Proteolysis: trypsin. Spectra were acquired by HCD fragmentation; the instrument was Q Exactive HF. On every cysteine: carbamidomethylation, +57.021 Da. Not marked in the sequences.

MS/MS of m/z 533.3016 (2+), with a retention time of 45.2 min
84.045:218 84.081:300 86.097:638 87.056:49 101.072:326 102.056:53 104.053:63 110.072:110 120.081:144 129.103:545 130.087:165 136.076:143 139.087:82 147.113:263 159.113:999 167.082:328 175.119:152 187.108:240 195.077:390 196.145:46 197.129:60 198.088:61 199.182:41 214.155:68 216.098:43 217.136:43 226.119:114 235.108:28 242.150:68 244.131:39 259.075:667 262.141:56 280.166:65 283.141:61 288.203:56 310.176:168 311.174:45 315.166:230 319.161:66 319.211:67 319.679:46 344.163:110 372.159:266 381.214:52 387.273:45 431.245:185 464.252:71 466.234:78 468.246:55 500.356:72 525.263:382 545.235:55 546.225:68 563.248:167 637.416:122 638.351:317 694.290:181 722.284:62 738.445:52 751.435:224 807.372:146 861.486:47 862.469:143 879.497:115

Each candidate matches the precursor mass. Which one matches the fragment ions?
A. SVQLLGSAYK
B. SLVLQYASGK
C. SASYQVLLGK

Choice A, SVQLLGSAYK.

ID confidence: near certain
Matched peaks:
- 147.113: y1
- 310.176: y2
- 381.214: y3
- 468.246: y4
- 525.263: y5
- 638.351: y6
- 319.679: y6^2
- 751.435: y7
- 879.497: y8
- 187.108: b2
- 315.166: b3
- 129.103: y1-H2O
- 130.087: y1-NH3
- 861.486: y8-H2O
- 862.469: y8-NH3
- 431.245: y8-H2O^2
- 159.113: a2
- 198.088: GSA-H2O internal
- 214.155: QL-CO internal
- 216.098: GSA internal
- 235.108: AY internal
- 242.150: QL internal
- 84.045: Imm-Q-NH3
- 84.081: Imm-K-NH3
- 86.097: Imm-L/I
- 101.072: Imm-Q
- 136.076: Imm-Y